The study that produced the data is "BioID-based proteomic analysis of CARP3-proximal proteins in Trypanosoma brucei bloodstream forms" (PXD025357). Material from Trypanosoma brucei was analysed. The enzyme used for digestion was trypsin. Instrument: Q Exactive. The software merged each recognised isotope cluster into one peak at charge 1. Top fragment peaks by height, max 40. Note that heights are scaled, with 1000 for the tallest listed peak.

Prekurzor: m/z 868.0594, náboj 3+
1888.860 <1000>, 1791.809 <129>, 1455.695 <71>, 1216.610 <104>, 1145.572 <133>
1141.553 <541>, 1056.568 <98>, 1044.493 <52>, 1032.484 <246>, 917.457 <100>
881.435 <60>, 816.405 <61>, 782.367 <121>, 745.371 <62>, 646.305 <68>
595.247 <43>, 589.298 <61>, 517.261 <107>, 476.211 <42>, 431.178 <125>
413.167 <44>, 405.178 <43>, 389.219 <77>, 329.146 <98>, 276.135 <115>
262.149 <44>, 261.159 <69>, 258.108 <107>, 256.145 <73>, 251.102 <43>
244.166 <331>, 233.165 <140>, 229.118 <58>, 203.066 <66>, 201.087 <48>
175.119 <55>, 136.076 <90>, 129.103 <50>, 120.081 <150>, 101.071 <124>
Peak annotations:
mz,ion
1888.860,y(16)
1791.809,y(15)
431.178,b(4)
101.071,Q immonium
258.108,internal-DAA
175.119,y(1)
201.087,b(2)
413.167,b(4)-H2O
595.247,y(4)
Assignment: EATEPWPPELLDAADKEDQM(diox)ER
Match confidence: uncertain, 40%
Precursor neutral mass: 2601.156 Da